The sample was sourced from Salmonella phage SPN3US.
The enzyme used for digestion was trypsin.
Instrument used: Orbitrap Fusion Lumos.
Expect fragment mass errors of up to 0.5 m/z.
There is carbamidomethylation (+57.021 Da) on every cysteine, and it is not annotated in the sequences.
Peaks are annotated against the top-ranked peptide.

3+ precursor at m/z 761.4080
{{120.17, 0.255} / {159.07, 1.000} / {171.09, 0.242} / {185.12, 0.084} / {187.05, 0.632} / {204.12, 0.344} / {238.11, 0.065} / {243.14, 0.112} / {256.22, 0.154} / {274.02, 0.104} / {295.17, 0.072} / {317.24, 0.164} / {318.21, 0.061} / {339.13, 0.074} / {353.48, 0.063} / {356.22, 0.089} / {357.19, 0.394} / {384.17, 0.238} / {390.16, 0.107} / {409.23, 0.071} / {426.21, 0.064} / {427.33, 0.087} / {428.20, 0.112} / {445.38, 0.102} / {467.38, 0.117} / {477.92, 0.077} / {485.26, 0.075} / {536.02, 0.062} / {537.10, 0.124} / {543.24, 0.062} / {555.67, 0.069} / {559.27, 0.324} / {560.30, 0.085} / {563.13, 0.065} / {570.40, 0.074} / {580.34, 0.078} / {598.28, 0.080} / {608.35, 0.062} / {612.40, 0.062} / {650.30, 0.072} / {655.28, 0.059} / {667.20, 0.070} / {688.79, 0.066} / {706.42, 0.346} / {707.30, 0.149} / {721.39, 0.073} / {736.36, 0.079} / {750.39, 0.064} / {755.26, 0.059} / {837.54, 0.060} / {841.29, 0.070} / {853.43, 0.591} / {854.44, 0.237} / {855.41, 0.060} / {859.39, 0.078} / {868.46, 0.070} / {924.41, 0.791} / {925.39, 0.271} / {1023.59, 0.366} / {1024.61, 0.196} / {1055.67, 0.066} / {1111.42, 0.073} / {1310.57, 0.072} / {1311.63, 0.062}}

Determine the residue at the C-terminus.
Residue: lysine (K).

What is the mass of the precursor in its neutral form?
The calculation (m/z − 1.00728) × 3 returns 2281.202 Da.

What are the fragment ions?
a2 159.07, y8 924.41, b2 187.05, y7 853.43, b4-H2O 357.19, y9 1023.59, y6 706.42, y2 204.12, y5 or b6 559.27, y8 13C 925.39, imm F 120.17, y7 13C 854.44, y9 13C 1024.61, y3 317.24, y6 13C 707.30, y4-NH3 428.20, b3 274.02, y4 445.38, y7^2 or y4-H2O 427.33, b9 859.39, y12 1310.57, y12 13C 1311.63

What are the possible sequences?
- SVSTPSAQTLSSLVAFFNQLGK | 0.99

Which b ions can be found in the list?
b2, b3 and b9.

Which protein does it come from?
Uncharacterized protein (SPN3US_0054, G5DEE7), residues 306 to 327.